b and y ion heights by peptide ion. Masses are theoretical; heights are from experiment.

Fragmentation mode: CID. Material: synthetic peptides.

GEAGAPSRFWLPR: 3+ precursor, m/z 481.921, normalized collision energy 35
187.071 : 120 b(2),
258.108 : 70 b(3),
315.130 : 10 b(4),
385.256 : 10 y(3),
386.167 : 120 b(5),
437.214 : 20 b(9)²⁺,
529.798 : 450 y(8)²⁺,
530.254 : 330 b(10)²⁺,
565.317 : 70 y(9)²⁺,
593.828 : 250 y(10)²⁺,
629.346 : 999 y(11)²⁺

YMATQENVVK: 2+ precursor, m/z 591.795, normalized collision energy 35
246.181 : 50 y(2),
295.111 : 250 b(2),
345.250 : 20 y(3),
366.148 : 80 b(3),
409.224 : 20 y(7)²⁺,
444.743 : 50 y(8)²⁺,
459.293 : 70 y(4),
467.196 : 50 b(4),
510.263 : 50 y(9)²⁺,
716.394 : 130 y(6),
724.297 : 30 b(6),
817.441 : 280 y(7),
888.479 : 999 y(8),
937.408 : 50 b(8),
1019.519 : 40 y(9),
1036.477 : 70 b(9)

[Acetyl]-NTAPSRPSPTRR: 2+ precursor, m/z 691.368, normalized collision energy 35
258.108 : 10 b(2),
527.299 : 10 y(9)²⁺,
562.818 : 30 y(10)²⁺,
604.313 : 170 b(11)²⁺,
613.342 : 999 y(11)²⁺,
669.331 : 789 b(6),
713.405 : 20 y(6),
853.416 : 10 b(8),
1051.517 : 10 b(10),
1207.618 : 350 b(11),
1225.676 : 10 y(11)

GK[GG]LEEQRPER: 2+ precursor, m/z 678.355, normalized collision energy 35
300.167 : 120 b(2),
304.162 : 10 y(2),
343.191 : 150 y(5)²⁺,
400.201 : 20 b(6)²⁺,
401.214 : 999 y(3),
407.712 : 270 y(6)²⁺,
413.251 : 110 b(3),
472.233 : 70 y(7)²⁺,
526.778 : 20 b(8)²⁺,
528.775 : 340 y(8)²⁺,
542.293 : 150 b(4),
557.315 : 60 y(4),
591.299 : 90 b(9)²⁺,
649.844 : 130 y(9)²⁺,
671.336 : 130 b(5),
685.374 : 200 y(5),
799.394 : 100 b(6),
814.417 : 270 y(6),
943.459 : 80 y(7),
955.496 : 669 b(7),
1056.543 : 20 y(8),
1181.591 : 659 b(9)

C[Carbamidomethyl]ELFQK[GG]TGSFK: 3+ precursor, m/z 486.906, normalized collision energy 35
147.113 : 30 y(1),
270.145 : 30 y(5)²⁺,
290.081 : 240 b(2),
294.181 : 50 y(2),
381.213 : 90 y(3),
391.214 : 549 y(6)²⁺,
403.165 : 370 b(3),
438.235 : 729 y(4),
455.243 : 200 y(7)²⁺,
460.718 : 320 b(6)²⁺,
511.242 : 120 b(7)²⁺,
528.777 : 250 y(8)²⁺,
539.282 : 999 y(5),
539.753 : 270 b(8)²⁺,
550.233 : 280 b(4),
583.269 : 30 b(9)²⁺,
585.319 : 639 y(9)²⁺,
649.841 : 80 y(10)²⁺,
656.803 : 40 b(10)²⁺,
678.292 : 290 b(5),
781.420 : 210 y(6),
909.479 : 10 y(7),
920.429 : 10 b(6)

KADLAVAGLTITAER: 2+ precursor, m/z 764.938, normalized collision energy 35
315.166 : 60 b(3),
375.199 : 40 y(3),
428.250 : 70 b(4),
470.777 : 50 b(10)²⁺,
476.246 : 90 y(4),
499.287 : 140 b(5),
515.798 : 10 y(10)²⁺,
527.319 : 30 b(11)²⁺,
589.330 : 80 y(5),
598.356 : 320 b(6),
665.372 : 20 y(13)²⁺,
669.393 : 360 b(7),
690.378 : 240 y(6),
700.891 : 80 y(14)²⁺,
726.414 : 90 b(8),
803.462 : 130 y(7),
839.499 : 150 b(9),
860.484 : 799 y(8),
931.521 : 999 y(9),
940.546 : 60 b(10),
1030.589 : 619 y(10),
1053.630 : 80 b(11),
1101.626 : 390 y(11),
1154.678 : 40 b(12),
1214.710 : 170 y(12),
1225.715 : 50 b(13),
1329.737 : 110 y(13),
1354.758 : 50 b(14),
1400.774 : 90 y(14)

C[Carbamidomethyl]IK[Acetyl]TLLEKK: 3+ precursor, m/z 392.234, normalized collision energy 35
138.108 : 40 y(2)²⁺,
147.113 : 90 y(1),
202.629 : 10 y(3)²⁺,
259.171 : 130 y(4)²⁺,
273.141 : 50 b(4)²⁺,
274.122 : 60 b(2),
275.208 : 130 y(2),
315.713 : 80 y(5)²⁺,
329.683 : 70 b(5)²⁺,
366.237 : 150 y(6)²⁺,
386.225 : 999 b(6)²⁺,
404.250 : 130 y(3),
444.228 : 50 b(3),
450.747 : 20 b(7)²⁺,
451.289 : 799 y(7)²⁺,
507.832 : 100 y(8)²⁺,
514.794 : 689 b(8)²⁺,
517.334 : 320 y(4),
545.275 : 150 b(4),
630.419 : 40 y(5),
658.359 : 80 b(5),
771.443 : 20 b(6),
900.486 : 20 b(7)

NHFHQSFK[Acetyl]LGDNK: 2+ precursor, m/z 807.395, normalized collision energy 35
252.109 : 250 b(2),
261.156 : 200 y(2),
376.183 : 60 y(3),
399.178 : 240 b(3),
432.235 : 40 y(7)²⁺,
433.204 : 360 y(4),
534.754 : 120 b(8)²⁺,
536.236 : 170 b(4),
539.780 : 30 y(9)²⁺,
546.288 : 430 y(5),
591.296 : 90 b(9)²⁺,
608.309 : 80 y(10)²⁺,
619.807 : 190 b(10)²⁺,
664.295 : 260 b(5),
677.320 : 70 b(11)²⁺,
681.844 : 250 y(11)²⁺,
716.394 : 370 y(6),
734.342 : 470 b(12)²⁺,
750.373 : 470 y(12)²⁺,
751.327 : 120 b(6),
863.462 : 230 y(7),
898.395 : 120 b(7),
950.494 : 539 y(8),
1068.501 : 539 b(8),
1078.553 : 360 y(9),
1181.585 : 599 b(9),
1215.612 : 999 y(10),
1238.607 : 110 b(10),
1353.633 : 909 b(11),
1362.680 : 569 y(11),
1467.676 : 40 b(12)

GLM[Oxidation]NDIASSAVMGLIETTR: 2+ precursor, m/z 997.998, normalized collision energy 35
377.214 : 174 y(3),
432.191 : 22 b(4),
506.257 : 413 y(4),
510.281 : 65 y(9)²⁺,
545.800 : 22 y(10)²⁺,
547.218 : 109 b(5),
589.316 : 43 y(11)²⁺,
619.341 : 543 y(5),
660.302 : 239 b(6),
668.350 : 65 y(13)²⁺,
731.339 : 195 b(7),
732.425 : 217 y(6),
782.406 : 43 y(15)²⁺,
789.446 : 999 y(7),
818.371 : 174 b(8),
839.427 : 65 y(16)²⁺,
905.403 : 174 b(9),
912.945 : 130 y(17)²⁺,
920.487 : 999 y(8),
969.487 : 217 y(18)²⁺,
976.440 : 217 b(10),
1019.555 : 630 y(9),
1075.509 : 261 b(11),
1090.593 : 391 y(10),
1177.625 : 413 y(11),
1206.549 : 565 b(12),
1263.571 : 109 b(13),
1264.657 : 782 y(12),
1335.694 : 890 y(13),
1376.655 : 282 b(14),
1448.778 : 130 y(14),
1489.739 : 326 b(15),
1563.805 : 65 y(15),
1618.781 : 65 b(16),
1677.848 : 65 y(16),
1719.829 : 43 b(17),
1820.877 : 43 b(18)

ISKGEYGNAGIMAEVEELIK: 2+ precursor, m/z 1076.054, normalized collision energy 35
329.218 : 10 b(3),
373.281 : 60 y(3),
386.240 : 20 b(4),
489.238 : 20 b(10)²⁺,
502.324 : 170 y(4),
515.282 : 150 b(5),
545.780 : 20 b(11)²⁺,
587.823 : 30 y(10)²⁺,
611.300 : 40 b(12)²⁺,
616.334 : 30 y(11)²⁺,
631.366 : 170 y(5),
651.852 : 30 y(12)²⁺,
678.346 : 190 b(6),
708.874 : 20 y(13)²⁺,
711.340 : 30 b(14)²⁺,
730.435 : 270 y(6),
735.367 : 80 b(7),
737.385 : 20 y(14)²⁺,
760.874 : 50 b(15)²⁺,
818.916 : 50 y(15)²⁺,
825.396 : 40 b(16)²⁺,
849.410 : 210 b(8),
859.477 : 330 y(7),
883.438 : 20 y(16)²⁺,
889.917 : 150 b(17)²⁺,
911.948 : 50 y(17)²⁺,
920.447 : 390 b(9),
930.514 : 470 y(8),
946.459 : 160 b(18)²⁺,
975.996 : 929 y(18)²⁺,
977.469 : 270 b(10),
1003.001 : 170 b(19)²⁺,
1019.512 : 390 y(19)²⁺,
1061.555 : 839 y(9),
1090.553 : 250 b(11),
1174.639 : 250 y(10),
1221.593 : 270 b(12),
1231.660 : 999 y(11),
1292.630 : 150 b(13),
1302.697 : 500 y(12),
1416.740 : 290 y(13),
1421.673 : 220 b(14),
1473.762 : 669 y(14),
1520.741 : 140 b(15),
1636.825 : 490 y(15),
1649.784 : 130 b(16),
1765.868 : 100 y(16),
1778.827 : 100 b(17),
1822.889 : 290 y(17),
1891.911 : 120 b(18)

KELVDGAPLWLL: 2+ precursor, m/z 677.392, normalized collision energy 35
245.186 : 200 y(2),
258.145 : 20 b(2),
371.229 : 30 b(3),
431.265 : 90 y(3),
462.263 : 20 b(9)²⁺,
470.297 : 150 b(4),
544.349 : 20 y(4),
555.303 : 460 b(10)²⁺,
585.324 : 140 b(5),
611.845 : 999 b(11)²⁺,
641.402 : 639 y(5),
642.346 : 240 b(6),
712.439 : 60 y(6),
713.383 : 659 b(7),
769.461 : 60 y(7),
810.436 : 20 b(8),
884.488 : 110 y(8),
923.520 : 240 b(9),
983.556 : 30 y(9),
1096.640 : 10 y(10),
1109.599 : 729 b(10),
1222.683 : 50 b(11),
1225.683 : 10 y(11)

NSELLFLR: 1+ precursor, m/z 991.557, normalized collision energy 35
288.203 : 10 y(2),
331.125 : 60 b(3),
435.271 : 50 y(3),
444.209 : 100 b(4),
548.355 : 60 y(4),
557.293 : 70 b(5),
661.440 : 999 y(5),
704.361 : 80 b(6),
790.482 : 70 y(6),
817.445 : 40 b(7),
877.514 : 80 y(7)

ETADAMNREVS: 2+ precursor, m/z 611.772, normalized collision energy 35
205.118 : 20 y(2),
417.162 : 20 b(4),
445.195 : 10 b(8)²⁺,
488.199 : 30 b(5),
490.262 : 50 y(4),
496.727 : 20 y(9)²⁺,
509.717 : 250 b(9)²⁺,
559.251 : 999 b(10)²⁺,
604.305 : 80 y(5),
733.282 : 10 b(7),
735.345 : 80 y(6),
806.383 : 50 y(7),
889.383 : 30 b(8),
921.409 : 30 y(8),
992.447 : 40 y(9),
1018.426 : 150 b(9),
1117.494 : 10 b(10)